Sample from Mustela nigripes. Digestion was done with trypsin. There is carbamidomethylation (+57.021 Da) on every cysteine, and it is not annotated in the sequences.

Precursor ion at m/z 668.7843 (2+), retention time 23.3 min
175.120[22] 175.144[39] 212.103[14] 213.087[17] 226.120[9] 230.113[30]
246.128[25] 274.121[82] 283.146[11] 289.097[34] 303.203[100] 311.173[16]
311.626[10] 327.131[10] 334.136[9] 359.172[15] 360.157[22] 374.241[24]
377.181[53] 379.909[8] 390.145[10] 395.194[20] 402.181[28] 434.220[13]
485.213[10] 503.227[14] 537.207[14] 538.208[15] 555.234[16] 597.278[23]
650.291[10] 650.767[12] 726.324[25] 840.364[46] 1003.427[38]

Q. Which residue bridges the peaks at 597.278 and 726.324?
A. The residue mass of glutamate (E) is 129.043, which matches the gap of 129.046.

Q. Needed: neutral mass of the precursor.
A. Taking the proton mass 1.00728 off the m/z and then multiplying by 2 gives 1335.554 Da.

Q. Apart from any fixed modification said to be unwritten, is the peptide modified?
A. Negative.

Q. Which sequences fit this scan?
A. EGFYNEYMQR
Certainty: 99%

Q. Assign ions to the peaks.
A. 175.120 y1, 334.136 b3, 434.220 y3, 597.278 y4, 726.324 y5, 840.364 y6, 1003.427 y7